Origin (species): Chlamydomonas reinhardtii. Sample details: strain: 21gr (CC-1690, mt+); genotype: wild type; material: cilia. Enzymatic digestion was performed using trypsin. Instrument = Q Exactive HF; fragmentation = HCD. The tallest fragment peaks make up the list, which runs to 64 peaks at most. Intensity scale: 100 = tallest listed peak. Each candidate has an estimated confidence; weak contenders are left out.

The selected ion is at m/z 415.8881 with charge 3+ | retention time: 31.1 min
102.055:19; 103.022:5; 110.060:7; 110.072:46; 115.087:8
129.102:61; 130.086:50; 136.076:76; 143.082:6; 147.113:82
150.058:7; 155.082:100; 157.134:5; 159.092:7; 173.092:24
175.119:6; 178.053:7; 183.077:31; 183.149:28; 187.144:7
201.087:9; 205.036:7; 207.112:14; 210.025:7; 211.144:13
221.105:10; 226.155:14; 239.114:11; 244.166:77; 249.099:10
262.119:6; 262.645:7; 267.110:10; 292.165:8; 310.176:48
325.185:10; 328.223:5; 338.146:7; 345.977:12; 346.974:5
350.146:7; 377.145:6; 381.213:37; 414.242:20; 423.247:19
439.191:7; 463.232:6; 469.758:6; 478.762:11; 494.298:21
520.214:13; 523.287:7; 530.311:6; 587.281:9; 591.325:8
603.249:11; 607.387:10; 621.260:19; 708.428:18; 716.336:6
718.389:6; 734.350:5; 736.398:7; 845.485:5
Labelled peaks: 147.11 -> y1 +K; 310.18 -> y2 +Y; 381.21 -> y3 +A; 494.30 -> y4 +L; 607.39 -> y5 +L; 708.43 -> y6 +T; 845.49 -> y7 +H; 423.25 -> y7++; 523.29 -> y9++ +AE; 201.09 -> b2 +EA; 129.10 -> y1-H2O; 130.09 -> y1-NH3; 292.17 -> y2-H2O; 414.24 -> y7-H2O++; 478.76 -> y8-H2O++; 183.08 -> b2-H2O; 520.21 -> b5-H2O; 621.26 -> b6-H2O; 734.35 -> b7-H2O; 102.06 -> a1; 173.09 -> a2; 115.09 -> internal-AA-CO; 143.08 -> internal-AA; 221.11 -> internal-HT-H2O; 239.11 -> internal-HT; 249.10 -> internal-EH-H2O; 267.11 -> internal-EH; 328.22 -> internal-TLL; 338.15 -> internal-AEH; 439.19 -> internal-AEHT; 110.07 -> imm. H; 136.08 -> imm. Y
Best hit: EAAEHTLLAYK (prob. 99%)
Formula: C56H88N14O18
Monoisotopic mass: 1244.6401 Da
Bonds covered: 8 of 10
Protein match: 14-3-3-like protein (P52908)
Protein positions: 146-156
Protein's organism: Chlamydomonas reinhardtii
Observed mass: 1244.642 Da
Stretches of unproven order: E1-A2, A3-E4